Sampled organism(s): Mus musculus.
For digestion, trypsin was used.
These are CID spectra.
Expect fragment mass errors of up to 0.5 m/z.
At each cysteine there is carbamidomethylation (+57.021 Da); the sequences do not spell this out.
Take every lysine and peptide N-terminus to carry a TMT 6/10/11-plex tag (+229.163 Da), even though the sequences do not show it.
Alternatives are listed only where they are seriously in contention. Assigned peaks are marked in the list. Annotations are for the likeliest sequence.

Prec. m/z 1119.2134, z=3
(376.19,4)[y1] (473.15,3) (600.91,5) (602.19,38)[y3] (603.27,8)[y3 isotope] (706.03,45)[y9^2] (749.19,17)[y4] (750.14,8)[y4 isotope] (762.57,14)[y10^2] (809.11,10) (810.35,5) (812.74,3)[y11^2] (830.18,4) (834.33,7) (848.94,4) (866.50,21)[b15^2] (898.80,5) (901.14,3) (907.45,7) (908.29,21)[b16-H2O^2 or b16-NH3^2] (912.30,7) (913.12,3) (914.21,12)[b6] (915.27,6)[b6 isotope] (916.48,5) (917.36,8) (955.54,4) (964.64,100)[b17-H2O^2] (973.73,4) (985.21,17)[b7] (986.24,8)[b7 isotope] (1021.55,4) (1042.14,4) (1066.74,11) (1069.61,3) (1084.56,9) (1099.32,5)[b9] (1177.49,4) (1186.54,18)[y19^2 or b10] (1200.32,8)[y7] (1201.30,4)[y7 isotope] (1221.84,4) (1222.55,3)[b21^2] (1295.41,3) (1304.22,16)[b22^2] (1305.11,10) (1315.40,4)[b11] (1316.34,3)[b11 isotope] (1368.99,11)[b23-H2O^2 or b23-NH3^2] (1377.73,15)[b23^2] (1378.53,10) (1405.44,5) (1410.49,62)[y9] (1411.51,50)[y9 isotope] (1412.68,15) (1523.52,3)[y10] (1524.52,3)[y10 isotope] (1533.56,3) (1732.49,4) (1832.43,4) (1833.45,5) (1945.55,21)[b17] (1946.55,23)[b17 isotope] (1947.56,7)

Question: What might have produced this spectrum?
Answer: EPTEEVAGGSEGCQATLPICQYFPEK
Posterior probability: 99%
Not ruled out: nothing close